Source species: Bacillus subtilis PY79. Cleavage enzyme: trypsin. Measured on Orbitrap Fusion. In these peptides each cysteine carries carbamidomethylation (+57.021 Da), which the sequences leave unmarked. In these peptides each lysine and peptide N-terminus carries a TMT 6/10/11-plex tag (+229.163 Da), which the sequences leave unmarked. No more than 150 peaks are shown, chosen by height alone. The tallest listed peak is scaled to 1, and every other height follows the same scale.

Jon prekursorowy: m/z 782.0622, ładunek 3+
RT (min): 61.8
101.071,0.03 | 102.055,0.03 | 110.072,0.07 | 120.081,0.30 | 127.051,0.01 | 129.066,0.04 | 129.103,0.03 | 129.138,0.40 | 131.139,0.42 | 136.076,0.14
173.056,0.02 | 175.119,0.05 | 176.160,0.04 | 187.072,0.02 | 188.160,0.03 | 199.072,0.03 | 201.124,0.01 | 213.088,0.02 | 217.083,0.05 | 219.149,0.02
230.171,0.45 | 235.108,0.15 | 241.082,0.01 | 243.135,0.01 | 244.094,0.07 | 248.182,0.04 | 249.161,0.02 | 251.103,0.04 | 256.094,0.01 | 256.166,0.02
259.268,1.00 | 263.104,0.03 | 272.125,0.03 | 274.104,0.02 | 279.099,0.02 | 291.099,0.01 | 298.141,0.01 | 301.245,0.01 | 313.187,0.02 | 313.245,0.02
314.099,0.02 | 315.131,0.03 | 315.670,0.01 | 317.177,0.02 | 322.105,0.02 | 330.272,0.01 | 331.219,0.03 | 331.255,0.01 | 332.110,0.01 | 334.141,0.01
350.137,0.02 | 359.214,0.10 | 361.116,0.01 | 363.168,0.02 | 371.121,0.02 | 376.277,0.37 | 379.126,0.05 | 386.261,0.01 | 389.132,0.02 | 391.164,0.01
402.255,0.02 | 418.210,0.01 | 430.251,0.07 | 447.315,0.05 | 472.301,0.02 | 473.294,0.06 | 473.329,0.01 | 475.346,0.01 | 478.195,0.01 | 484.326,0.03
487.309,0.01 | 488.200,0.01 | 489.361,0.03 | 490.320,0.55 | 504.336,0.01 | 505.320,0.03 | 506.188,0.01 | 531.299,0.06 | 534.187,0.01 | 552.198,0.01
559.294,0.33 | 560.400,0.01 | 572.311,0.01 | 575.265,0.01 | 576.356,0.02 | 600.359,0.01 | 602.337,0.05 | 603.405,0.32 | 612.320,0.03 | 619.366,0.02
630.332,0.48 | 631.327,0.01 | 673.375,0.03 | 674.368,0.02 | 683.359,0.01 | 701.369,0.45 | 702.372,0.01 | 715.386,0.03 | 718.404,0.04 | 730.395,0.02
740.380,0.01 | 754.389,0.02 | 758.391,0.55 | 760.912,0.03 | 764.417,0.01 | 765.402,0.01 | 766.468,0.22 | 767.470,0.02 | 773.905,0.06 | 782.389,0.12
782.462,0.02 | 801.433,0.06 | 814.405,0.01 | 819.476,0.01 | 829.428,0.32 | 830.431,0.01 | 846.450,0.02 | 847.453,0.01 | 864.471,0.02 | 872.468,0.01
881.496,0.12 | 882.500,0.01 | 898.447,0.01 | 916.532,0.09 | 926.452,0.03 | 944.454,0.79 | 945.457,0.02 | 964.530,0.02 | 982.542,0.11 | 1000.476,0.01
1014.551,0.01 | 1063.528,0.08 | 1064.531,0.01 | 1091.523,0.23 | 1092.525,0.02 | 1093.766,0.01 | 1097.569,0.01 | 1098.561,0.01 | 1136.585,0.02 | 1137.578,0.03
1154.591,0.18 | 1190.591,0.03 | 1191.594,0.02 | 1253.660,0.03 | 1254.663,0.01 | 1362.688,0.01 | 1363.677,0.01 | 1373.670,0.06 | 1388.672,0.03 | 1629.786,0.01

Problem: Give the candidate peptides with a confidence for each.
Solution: EAEAAGADFVGDTDYINK (99%)

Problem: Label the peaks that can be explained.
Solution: 101.071 AG-CO internal, 102.055 imm. E, 120.081 imm. F, 129.066 AG internal, 129.138 tag reporter, 131.139 tag reporter, 136.076 imm. Y, 173.056 GD internal, 187.072 AD internal, 199.072 DT-H2O internal, 217.083 DT internal, 230.171 tag ion, 235.108 DF-CO internal, 244.094 GAD internal, 251.103 DY-CO internal, 256.094 GDT-H2O internal, 263.104 DF internal, 272.125 AEA internal, 274.104 GDT internal, 279.099 DY internal, 314.099 DTD-H2O internal, 315.131 AGAD internal, 331.219 a1, 332.110 DTD internal, 334.141 ADF internal, 359.214 b1, 376.277 y1, 389.132 GDTD internal, 391.164 GADF internal, 402.255 a2, 430.251 b2, 473.294 y2-NH3, 490.320 y2, 531.299 a3, 559.294 b3, 602.337 a4, 603.405 y3, 612.320 b4-H2O, 630.332 b4, 673.375 a5, 683.359 b5-H2O, 701.369 b5, 702.372 b5 iso1, 730.395 a6, 740.380 b6-H2O, 758.391 b6, 766.468 y4, 767.470 y4 iso1, 801.433 a7, 829.428 b7, 830.431 b7 iso1, 864.471 y5-NH3, 881.496 y5, 882.500 y5 iso1, 926.452 b8-H2O, 944.454 b8, 945.457 b8 iso1, 964.530 y6-H2O, 982.542 y6, 1063.528 a9, 1064.531 a9 iso1, 1091.523 b9, 1092.525 b9 iso1, 1097.569 y7, 1136.585 y8-H2O, 1154.591 y8, 1190.591 b10, 1191.594 b10 iso1, 1253.660 y9, 1254.663 y9 iso1

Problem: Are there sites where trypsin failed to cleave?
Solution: No, none.

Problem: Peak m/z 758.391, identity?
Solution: At m/z 758.391: b6, corresponding to the first 6 residues (EAEAAG), charge 1+.

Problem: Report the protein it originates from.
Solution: Large ribosomal subunit protein uL1 (rplA, Q06797), residues 86 to 103.